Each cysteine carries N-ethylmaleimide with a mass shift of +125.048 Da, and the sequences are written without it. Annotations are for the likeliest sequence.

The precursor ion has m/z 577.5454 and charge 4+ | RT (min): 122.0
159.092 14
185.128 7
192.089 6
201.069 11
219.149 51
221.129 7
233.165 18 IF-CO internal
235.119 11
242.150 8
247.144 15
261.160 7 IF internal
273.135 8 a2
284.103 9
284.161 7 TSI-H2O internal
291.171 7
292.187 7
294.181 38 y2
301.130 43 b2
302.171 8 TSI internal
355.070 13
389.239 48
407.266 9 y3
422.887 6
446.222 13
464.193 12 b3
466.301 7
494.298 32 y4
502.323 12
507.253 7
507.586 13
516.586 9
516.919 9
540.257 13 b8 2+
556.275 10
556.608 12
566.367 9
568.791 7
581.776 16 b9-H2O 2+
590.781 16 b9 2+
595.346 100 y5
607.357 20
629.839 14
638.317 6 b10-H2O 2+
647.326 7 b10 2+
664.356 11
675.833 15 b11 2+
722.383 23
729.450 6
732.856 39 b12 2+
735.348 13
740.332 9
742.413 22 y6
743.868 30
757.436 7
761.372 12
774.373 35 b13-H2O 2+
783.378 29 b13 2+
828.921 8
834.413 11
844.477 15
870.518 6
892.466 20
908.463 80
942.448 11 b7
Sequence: YHYHEVLHTIGNTFTSIFK
Probability: 0.99
Other possibilities: none found
Mods: none; Precursor mass error: +1.8 ppm; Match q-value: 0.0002; From protein: Aspartate--tRNA ligase, cytoplasmic (AspRS, Q9XYM1); Protein positions: 327-345; Taxon: Drosophila melanogaster; Measured neutral mass: 2306.152 Da

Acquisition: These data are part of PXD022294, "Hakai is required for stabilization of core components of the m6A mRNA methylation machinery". This sample is of Drosophila melanogaster origin. Sample details: strain: S2R+; material: cells; silac mix: Hakai knockdown (heavy) vs lacZ control knockdown (light), forward. Peptides were produced with trypsin as the protease. MS/MS on Q Exactive Plus, fragmentation by HCD.